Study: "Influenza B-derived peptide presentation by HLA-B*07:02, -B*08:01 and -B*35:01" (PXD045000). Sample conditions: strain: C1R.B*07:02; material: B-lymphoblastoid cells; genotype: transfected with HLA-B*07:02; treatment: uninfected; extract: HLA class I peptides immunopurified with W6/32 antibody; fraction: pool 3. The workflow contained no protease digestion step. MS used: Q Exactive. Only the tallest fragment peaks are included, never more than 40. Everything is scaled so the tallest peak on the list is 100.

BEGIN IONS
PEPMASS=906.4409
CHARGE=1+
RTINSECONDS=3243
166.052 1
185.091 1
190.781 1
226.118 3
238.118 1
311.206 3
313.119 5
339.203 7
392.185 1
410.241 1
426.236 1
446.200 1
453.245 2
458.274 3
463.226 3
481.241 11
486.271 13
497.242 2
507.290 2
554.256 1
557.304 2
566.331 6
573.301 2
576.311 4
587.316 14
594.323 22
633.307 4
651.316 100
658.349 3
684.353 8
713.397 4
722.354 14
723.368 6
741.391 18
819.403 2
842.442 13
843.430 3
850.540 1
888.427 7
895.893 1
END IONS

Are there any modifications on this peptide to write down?
Yes (oxidation on M9).

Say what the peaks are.
y1 +M(ox)	166.052
y2 +F	313.119
y4 +AL	497.242
y5 +G	554.256
y6 +P	651.316
y7 +A	722.354
y8 +P	819.403
b2 +SP	185.091
b6	481.241
b7 +L	594.323
b8 +F	741.391
y6-CH4SO	587.316
b5-H2O	392.185
b6-H2O	463.226
b7-H2O	576.311
a6	453.245
a7	566.331
a8	713.397
prec-CH4SO	842.442
prec-H2O	888.427
int(APG)	226.118
int(PGAL)	339.203
int(PGALF)	486.271
int(PAPGAL)	507.290

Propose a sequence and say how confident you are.
SPAPGALFM(ox)
ID confidence: very high, 99%

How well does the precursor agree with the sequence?
theoretical_mz=906.4390; error=+2.1 ppm.